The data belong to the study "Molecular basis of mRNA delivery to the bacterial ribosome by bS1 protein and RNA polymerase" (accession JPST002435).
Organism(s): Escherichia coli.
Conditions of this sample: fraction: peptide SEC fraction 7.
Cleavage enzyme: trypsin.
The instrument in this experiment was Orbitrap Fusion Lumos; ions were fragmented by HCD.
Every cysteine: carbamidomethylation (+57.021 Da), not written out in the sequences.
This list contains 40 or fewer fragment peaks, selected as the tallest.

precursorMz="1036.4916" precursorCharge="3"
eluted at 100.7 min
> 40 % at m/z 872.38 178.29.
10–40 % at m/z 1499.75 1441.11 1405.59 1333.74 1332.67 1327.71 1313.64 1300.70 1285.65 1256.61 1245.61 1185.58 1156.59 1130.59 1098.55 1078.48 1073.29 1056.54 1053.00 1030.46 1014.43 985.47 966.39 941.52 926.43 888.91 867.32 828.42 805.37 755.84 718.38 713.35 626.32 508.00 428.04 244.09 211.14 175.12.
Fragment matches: y7+ at 872.38 | y8+ at 985.47 | y9+ at 1098.55 | y10+ at 1185.58 | y11+ at 1256.61 | y12+ at 1313.64 | y14+ at 1499.75 | b2+ at 244.09 | b7+ at 867.32 | b8+ at 966.39
Proposed sequence: DQVDYMDVSTQQVVSVGASLIPFLEHDD
Probability: 0.90
Could also be: none in contention
Modifications: none | Share of listed intensity explained: 37% | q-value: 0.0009 | Source protein: DNA-directed RNA polymerase subunit beta (rpoB, P0A8V4) | Protein positions: 648-675 | Organism: Escherichia coli | Order not shown by the fragments: D1-Q2, V3-D7, S9-V14, S15-V16, P22-D28